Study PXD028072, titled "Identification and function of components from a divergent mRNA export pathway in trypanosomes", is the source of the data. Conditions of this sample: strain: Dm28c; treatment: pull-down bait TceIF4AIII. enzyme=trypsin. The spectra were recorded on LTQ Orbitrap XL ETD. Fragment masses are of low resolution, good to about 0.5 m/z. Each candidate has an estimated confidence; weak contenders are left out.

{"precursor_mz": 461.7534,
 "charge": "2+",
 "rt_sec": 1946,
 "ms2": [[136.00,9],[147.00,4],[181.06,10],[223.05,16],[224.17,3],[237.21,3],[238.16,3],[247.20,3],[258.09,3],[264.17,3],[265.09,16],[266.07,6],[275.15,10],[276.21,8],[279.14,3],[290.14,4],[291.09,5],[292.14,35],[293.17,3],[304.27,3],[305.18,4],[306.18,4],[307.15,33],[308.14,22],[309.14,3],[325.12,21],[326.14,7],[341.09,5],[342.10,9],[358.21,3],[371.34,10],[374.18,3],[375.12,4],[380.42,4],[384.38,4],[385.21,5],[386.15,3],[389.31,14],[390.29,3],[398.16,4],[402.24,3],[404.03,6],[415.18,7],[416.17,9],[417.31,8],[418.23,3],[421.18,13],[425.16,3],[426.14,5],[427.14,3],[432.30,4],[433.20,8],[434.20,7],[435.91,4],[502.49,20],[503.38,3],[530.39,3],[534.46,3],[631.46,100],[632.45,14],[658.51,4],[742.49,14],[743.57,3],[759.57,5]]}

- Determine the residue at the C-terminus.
  Arginine, i.e. R.

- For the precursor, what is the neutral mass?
  921.492 Da, the result of (m/z minus 1.00728) times 2.

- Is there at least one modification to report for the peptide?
  No, there is none to report.

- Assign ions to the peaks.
  264.17 is a2; 275.15 is b2-NH3; 276.21 is y2; 292.14 is b2; 307.15 is y5-H2O^2; 371.34 is y3-H2O or y6-H2O^2; 389.31 is y3; 390.29 is y3 13C; 421.18 is b3; 502.49 is y4; 503.38 is y4 13C; 631.46 is y5; 632.45 is y5 13C; 742.49 is y6-NH3; 743.57 is y6-NH3 13C; 759.57 is y6

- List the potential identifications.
  1. YQELLTR: 98%

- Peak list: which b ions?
  b2 and b3.

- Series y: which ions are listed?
  y2, y3, y4, y5 and y6.

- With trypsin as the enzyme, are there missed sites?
  Zero missed sites.

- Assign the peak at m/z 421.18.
  The peak at m/z 421.18 is b3: the first 3 residues (YQE), charge 1+.